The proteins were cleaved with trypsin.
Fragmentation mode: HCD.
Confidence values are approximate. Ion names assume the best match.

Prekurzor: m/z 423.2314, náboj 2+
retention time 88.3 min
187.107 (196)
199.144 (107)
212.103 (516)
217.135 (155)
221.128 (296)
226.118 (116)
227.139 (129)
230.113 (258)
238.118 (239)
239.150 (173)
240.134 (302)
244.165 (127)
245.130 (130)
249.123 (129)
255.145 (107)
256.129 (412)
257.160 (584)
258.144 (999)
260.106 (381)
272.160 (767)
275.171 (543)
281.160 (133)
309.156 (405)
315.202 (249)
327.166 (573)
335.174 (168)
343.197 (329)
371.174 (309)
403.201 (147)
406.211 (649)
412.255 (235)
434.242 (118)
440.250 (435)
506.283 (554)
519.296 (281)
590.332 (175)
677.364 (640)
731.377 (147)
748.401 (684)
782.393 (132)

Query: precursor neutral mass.
Evaluating 2 × (m/z − 1.00728) gives 844.448 Da.

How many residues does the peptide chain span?
8 residues in total.

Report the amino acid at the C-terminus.
K, that is, lysine.

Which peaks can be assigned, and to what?
275.171 is y2, 406.211 is y3, 519.296 is y4, 590.332 is y5, 677.364 is y6, 748.401 is y7, 256.129 is b3, 327.166 is b4, 440.250 is b5, 257.160 is y2-18, 258.144 is y2-17, 731.377 is y7-17, 238.118 is b3-18, 309.156 is b4-18, 412.255 is a5, 212.103 is ASA-18 internal, 217.135 is LM-28 internal, 230.113 is ASA internal, 245.130 is LM internal, 260.106 is MQ internal, 272.160 is SAL internal, 343.197 is ASAL internal, 403.201 is SALM internal

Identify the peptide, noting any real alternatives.
PASALMQK, 0.99